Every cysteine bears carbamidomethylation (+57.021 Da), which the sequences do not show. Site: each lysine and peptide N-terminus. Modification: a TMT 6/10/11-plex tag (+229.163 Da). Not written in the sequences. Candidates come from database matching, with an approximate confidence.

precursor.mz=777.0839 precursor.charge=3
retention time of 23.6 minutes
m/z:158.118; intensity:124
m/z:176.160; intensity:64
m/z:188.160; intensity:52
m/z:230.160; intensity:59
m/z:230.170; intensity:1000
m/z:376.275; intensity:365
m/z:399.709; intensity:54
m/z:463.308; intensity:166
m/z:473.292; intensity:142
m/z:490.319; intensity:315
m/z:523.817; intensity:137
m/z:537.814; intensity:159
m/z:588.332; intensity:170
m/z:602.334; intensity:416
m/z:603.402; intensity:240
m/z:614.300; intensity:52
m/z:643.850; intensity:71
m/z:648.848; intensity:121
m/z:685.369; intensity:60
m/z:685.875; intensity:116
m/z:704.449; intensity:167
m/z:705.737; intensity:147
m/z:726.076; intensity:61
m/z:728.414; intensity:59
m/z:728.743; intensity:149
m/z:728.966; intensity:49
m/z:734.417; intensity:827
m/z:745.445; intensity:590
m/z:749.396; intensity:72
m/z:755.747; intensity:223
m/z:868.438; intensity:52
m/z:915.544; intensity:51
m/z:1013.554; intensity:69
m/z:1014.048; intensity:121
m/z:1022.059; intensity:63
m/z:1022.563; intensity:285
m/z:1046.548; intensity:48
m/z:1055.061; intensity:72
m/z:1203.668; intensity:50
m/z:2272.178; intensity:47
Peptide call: TQEKEEM(+15.99)M(+15.99)QTLNK
Chance of being right: 99%
Chemical formula: C89[13C]12H172N21[15N]3O33S2; Theoretical neutral mass: 2328.2274 Da; Bond coverage: 7 of 12; Taxon: Mus musculus; Neutral mass: 2328.230 Da; Stretches of unproven order: T1-K4, M7-Q9
Peak assignments: {"tag ion": 230.170, "y1": 376.275, "b4^2+": 473.292, "y2": 490.319, "b5^2+": 537.814, "b6^2+": 602.334, "y3": 603.402, "y4": 704.449, "parent-CH4SO^3+": 755.747, "y6-CH4SO": 915.544, "b6": 1203.668}

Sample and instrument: The sample originates from Mus musculus. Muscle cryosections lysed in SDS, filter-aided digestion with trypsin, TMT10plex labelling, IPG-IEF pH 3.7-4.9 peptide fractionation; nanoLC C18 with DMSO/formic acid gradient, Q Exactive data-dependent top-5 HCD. Sample conditions: strain: C57BL/6 background; material: tibialis anterior muscle; health: mixed: healthy and Duchenne muscular dystrophy models; multiplexed genotypes: wild type, mdx, mdx52 (3 mice each); fraction: IEF fraction 71. enzyme=trypsin. Fragmentation was carried out by HCD, with Q Exactive as the instrument.